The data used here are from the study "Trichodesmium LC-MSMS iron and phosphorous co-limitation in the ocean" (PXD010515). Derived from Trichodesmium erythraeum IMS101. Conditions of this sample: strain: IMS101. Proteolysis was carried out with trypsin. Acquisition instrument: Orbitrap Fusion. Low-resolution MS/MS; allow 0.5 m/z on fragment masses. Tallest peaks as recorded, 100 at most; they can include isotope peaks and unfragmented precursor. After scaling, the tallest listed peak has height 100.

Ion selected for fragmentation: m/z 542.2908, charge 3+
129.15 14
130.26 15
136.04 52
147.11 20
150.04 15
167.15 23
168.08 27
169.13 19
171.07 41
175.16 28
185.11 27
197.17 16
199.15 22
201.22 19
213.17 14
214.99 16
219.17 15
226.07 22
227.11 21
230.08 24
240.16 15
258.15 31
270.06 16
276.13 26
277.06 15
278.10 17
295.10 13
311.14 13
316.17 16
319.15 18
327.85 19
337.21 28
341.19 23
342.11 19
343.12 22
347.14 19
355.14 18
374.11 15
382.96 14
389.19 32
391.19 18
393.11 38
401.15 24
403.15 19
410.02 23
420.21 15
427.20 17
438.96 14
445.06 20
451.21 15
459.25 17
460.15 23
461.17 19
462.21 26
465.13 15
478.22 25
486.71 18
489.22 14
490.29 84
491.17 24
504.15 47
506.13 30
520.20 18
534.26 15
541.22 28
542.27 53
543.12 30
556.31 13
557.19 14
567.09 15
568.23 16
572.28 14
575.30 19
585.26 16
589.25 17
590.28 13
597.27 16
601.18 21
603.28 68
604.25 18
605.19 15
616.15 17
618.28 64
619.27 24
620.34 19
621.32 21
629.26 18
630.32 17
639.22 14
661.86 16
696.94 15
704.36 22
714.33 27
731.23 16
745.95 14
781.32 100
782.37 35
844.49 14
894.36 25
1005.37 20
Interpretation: DKFVLQLYNDIEK 0.99
Mods: none | Chemical formula: C75H117N17O23 | Error: -0.2 ppm | Bond coverage: 8 of 12 | Protein: Dynamin N-terminal domain-containing protein (Tery_1897, Q114C2) | Residues: 436-448 | Residues whose order the peaks leave open: D1-V4, N9-D10
Peak annotations: 136.04 = Y immonium, 147.11 = y1, 226.07 = b2-H2O, 276.13 = y2, 374.11 = b3-NH3, 389.19 = y3, 391.19 = b3 or y6++, 490.29 = b4, 491.17 = b4 isotope, 504.15 = y4 or b8++, 568.23 = y9++, 585.26 = b5-H2O, 603.28 = b5, 604.25 = b5 isotope, 618.28 = y5, 619.27 = y5 isotope, 781.32 = y6, 782.37 = y6 isotope, 844.49 = b7, 894.36 = y7